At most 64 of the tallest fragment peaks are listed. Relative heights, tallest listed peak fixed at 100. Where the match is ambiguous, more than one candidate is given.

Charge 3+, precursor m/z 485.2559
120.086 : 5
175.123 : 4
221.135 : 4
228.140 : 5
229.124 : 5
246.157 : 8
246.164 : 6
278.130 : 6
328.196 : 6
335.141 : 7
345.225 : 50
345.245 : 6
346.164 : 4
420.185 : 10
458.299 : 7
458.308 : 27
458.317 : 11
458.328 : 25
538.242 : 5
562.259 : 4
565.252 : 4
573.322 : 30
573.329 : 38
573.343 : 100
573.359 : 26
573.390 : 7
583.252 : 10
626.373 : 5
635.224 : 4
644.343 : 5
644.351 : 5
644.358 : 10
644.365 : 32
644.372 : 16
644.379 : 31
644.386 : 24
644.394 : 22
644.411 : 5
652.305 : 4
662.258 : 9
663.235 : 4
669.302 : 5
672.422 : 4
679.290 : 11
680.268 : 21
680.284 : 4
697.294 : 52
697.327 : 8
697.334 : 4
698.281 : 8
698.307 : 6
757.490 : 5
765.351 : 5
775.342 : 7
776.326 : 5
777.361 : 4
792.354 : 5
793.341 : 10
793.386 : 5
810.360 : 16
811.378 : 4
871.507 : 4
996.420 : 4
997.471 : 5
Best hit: FTNGYNLADLVAR, 0.99
PTMs: none | Molecular formula: C65H100N18O20 | Theoretical neutral mass: 1452.7361 Da | Precursor error: +6.7 ppm | Share of listed intensity explained: 40% | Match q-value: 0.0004
Fragment matches: {"697.294": "b6", "345.225": "y3", "573.329": "y5", "458.308": "y4", "680.268": "b6-NH3", "810.360": "b7", "644.372": "y6", "679.290": "b6-H2O", "583.252": "b5", "420.185": "b4", "793.341": "b7-NH3", "246.157": "y2", "328.196": "y3-NH3", "229.124": "y2-NH3", "626.373": "y6-H2O", "669.302": "a6", "792.354": "b7-H2O", "565.252": "b5-H2O", "871.507": "y8", "175.123": "y1", "996.420": "b9", "221.135": "a2", "680.284": "b6-H2O isotope"}

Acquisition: Organisms in this study: Arabidopsis thaliana and Zea mays. Proteolytic enzyme: trypsin. The instrument was TripleTOF 5600.